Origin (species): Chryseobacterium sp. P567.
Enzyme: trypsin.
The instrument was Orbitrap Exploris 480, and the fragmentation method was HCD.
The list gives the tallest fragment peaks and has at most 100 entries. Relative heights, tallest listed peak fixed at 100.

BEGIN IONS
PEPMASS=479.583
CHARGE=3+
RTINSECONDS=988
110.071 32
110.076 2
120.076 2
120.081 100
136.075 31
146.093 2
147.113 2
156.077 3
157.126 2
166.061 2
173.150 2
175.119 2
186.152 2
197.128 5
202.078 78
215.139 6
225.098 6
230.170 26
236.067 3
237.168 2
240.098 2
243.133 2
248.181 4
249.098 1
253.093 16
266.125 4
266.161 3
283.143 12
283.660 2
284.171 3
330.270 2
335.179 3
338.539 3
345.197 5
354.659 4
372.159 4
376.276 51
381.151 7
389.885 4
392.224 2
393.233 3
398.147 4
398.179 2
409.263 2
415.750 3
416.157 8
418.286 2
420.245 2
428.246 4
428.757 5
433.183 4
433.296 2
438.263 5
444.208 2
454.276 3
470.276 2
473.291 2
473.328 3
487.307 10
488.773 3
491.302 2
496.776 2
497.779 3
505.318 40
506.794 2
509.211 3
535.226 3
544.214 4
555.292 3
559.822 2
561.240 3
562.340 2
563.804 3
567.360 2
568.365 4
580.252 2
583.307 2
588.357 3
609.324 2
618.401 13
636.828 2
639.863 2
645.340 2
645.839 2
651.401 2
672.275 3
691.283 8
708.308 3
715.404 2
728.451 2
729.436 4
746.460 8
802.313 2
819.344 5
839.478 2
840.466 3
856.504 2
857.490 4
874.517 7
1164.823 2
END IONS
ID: FYDHQQIEK[TMT6plex] - 0.99
Formula: C63[13C]4H98N15[15N]O19; Calculated monoisotopic mass: 1435.7299 Da; Explained intensity: 64%; Precursor neutral mass: 1435.727 Da
Fragment ions: 376.276: y1, 505.318: y2, 618.401: y3, 746.460: y4, 874.517: y5, 563.804: y7^2, 645.340: y8^2, 691.283: b5, 819.344: b6, 487.307: y2-18, 728.451: y4-18, 729.436: y4-17, 856.504: y5-18, 857.490: y5-17, 428.757: y5-18^2, 497.779: y6-17^2, 555.292: y7-17^2, 636.828: y8-17^2, 802.313: b6-17, 283.143: a2, 215.139: internal-IE-28, 225.098: internal-DH-28, 243.133: internal-IE, 253.093: internal-DH, 266.125: internal-HQ, 381.151: internal-DHQ, 416.157: internal-YDH, 509.211: internal-DHQQ, 544.214: internal-YDHQ, 110.071: H immonium, 120.081: F immonium, 136.075: Y immonium, 230.170: cleaved tag, 645.839: y8^2+i